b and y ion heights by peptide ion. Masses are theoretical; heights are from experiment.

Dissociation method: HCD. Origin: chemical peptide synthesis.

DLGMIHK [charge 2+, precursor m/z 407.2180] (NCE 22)
147.113;5 (y(1)) / 229.118;22 (b(2)) / 264.652;1 (y(4)^2+) / 284.172;8 (y(2)) / 286.140;6 (b(3)) / 293.163;5 (y(5)^2+) /
349.705;22 (y(6)^2+) / 397.256;7 (y(3)) / 417.180;3 (b(4)) / 528.296;5 (y(4)) / 530.264;1 (b(5)) / 585.318;100 (y(5)) /
667.323;3 (b(6)) / 698.402;1 (y(6))

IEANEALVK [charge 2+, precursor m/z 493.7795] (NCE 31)
147.113;10 (y(1)) / 243.134;45 (b(2)) / 246.181;11 (y(2)) / 314.171;5 (b(3)) / 359.265;10 (y(3)) / 428.214;6 (b(4)) /
430.302;12 (y(4)) / 557.257;1 (b(5)) / 559.345;6 (y(5)) / 628.294;6 (b(6)) / 673.388;14 (y(6)) / 744.425;100 (y(7)) /
873.468;59 (y(8))

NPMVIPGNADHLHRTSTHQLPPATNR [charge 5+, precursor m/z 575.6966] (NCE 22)
212.103;4 (b(2)) / 279.653;3 (y(5)^2+) / 328.180;100 (y(6)^2+) / 343.143;6 (b(3)) / 384.722;2 (y(7)^2+) / 442.212;9 (b(4)) /
461.247;3 (y(4)) / 555.296;6 (b(5)) / 558.299;25 (y(5)) / 630.314;3 (b(12)^2+) / 655.352;43 (y(6)) / 660.327;4 (b(18)^3+) /
661.009;6 (y(17)^3+) / 703.013;18 (b(19)^3+) / 740.708;36 (b(20)^3+) / 741.709;10 (y(20)^3+) / 774.060;12 (y(21)^3+) / 776.894;3 (b(14)^2+)